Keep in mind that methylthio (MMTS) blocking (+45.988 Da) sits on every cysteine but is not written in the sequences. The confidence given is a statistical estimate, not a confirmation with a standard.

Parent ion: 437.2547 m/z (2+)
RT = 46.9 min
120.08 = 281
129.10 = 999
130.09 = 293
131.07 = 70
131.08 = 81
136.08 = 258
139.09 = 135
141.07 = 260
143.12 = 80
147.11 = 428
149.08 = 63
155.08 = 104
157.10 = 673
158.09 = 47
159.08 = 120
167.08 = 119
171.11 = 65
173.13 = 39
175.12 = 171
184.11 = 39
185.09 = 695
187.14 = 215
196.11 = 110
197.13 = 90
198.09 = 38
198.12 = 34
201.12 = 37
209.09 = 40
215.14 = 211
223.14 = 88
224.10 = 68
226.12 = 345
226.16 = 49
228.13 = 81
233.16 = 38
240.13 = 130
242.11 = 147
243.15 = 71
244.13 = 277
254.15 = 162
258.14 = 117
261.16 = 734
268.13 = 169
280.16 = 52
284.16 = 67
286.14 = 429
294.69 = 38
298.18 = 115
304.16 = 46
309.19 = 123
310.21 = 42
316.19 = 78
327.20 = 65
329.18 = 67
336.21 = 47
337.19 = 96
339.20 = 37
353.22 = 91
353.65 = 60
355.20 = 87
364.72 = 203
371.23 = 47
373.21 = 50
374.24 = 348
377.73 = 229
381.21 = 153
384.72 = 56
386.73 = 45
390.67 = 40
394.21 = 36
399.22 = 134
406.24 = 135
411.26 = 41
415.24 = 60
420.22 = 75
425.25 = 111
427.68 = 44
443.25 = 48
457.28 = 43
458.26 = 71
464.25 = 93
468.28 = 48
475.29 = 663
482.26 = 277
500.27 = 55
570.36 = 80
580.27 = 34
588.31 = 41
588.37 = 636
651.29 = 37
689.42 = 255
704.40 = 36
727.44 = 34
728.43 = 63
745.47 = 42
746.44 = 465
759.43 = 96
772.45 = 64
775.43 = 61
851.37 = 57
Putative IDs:
  (+26)-TGTLTLNK | 90%
Modifications: an acetaldehyde adduct on the N-terminus
Mass error: -2.2 ppm
Backbone bonds with an ion: 7 of 7
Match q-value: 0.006
Annotated peaks: y1-18 (129.10), y2 (261.16), b2 (185.09), a2 (157.10), y4 (475.29), y5 (588.37), y7 (746.44), b3 (286.14), y1 (147.11), y3 (374.24), y1-17 (130.09), b5-18 (482.26), y2-17 (244.13), int(GT-18) (141.07), y6 (689.42), int(TL-28) (187.14), int(TL) (215.14), y7-18^2+ (364.72), b3-18 (268.13), b4-18 (381.21), b4 (399.22), int(GT) (159.08), b2-18 (167.08), a3 (258.14), int(TLT-18) (298.18), int(TL-18) (197.13), int(GT-28) (131.08), int(LN) (228.13), y5-18 (570.36), int(TLT) (316.19), y4-17 (458.26), y2-18 (243.15), int(TLN) (329.18), y7-18 (728.43), b5 (500.27), int(GTLT) (373.21), y6-18^2+ (336.21), a4 (371.23), y4-18 (457.28), y5^2+ (294.69)

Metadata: organism=Marchantia polymorpha. Proteins were digested with trypsin. Fragmentation was carried out by HCD, with Orbitrap Exploris 480 as the instrument.